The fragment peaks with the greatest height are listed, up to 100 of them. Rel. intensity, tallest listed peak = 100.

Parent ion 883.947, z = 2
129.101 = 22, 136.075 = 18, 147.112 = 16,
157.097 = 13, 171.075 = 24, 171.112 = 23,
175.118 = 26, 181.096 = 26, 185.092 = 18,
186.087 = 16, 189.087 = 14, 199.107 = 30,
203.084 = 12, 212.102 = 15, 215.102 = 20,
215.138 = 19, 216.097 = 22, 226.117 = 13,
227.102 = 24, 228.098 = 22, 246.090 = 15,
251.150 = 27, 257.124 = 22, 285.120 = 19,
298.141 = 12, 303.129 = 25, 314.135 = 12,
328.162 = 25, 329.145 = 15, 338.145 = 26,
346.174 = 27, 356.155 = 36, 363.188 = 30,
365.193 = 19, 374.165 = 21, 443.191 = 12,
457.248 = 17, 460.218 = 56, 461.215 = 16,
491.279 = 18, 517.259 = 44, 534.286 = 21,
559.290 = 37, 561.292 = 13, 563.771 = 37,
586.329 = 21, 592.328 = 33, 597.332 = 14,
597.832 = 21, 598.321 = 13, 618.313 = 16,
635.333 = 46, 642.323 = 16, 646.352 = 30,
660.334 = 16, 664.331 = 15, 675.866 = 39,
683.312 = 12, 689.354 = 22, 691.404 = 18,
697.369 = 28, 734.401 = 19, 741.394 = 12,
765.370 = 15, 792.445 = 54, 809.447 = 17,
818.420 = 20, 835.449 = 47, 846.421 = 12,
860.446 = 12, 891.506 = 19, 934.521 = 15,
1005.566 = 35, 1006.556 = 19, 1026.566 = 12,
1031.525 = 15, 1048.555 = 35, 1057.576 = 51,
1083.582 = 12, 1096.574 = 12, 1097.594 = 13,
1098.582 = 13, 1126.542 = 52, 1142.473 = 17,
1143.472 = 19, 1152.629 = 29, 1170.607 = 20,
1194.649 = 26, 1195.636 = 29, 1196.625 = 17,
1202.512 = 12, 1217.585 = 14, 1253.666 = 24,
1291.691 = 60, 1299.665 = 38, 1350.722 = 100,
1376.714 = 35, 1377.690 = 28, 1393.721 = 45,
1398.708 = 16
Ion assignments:
* 460.218 = PTFN internal
* 835.449 = y7+
* 635.333 = y5+
* 1393.721 = y12+
* 517.259 = y4-NH3+
* 559.290 = PTFNV internal
* 356.155 = b5-H2O+
* 1048.555 = y9+
* 1376.714 = y12-NH3+
* 363.188 = y3+
* 1195.636 = y10+
* 697.369 = y12++
* 346.174 = a5+
* 303.129 = b4+
* 171.075 = b2-H2O+
* 129.101 = y1-H2O+
* 216.097 = TGG internal
* 228.098 = b3-H2O+
* 374.165 = b5+
* 534.286 = y4+
* 818.420 = y7-NH3+
* 734.401 = y6+
* 285.120 = b4-H2O+
* 660.334 = PTFNVT internal
* 618.313 = y5-NH3+
* 186.087 = GGA internal
* 147.112 = y1+
* 934.521 = y8+
* 1031.525 = y9-NH3+
* 189.087 = b2+
* 226.117 = GAP internal
* 598.321 = y10++
ID: STGGAPTFNVTVTK[Carbamyl]TDK
Confidence: 90%
Modified residues: carbamylation on K14
Explained intensity: 35%
Cleavages seen: 12 of 16
Protein: Profilin-1 (PFN1, P07737)
Position in protein: 92-108
Species: Homo sapiens

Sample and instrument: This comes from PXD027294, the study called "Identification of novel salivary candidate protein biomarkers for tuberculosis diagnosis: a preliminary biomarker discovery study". This one is from Homo sapiens. The sample: material: saliva. The digesting enzyme was trypsin. MS2 spectra: HCD, acquired on Q Exactive.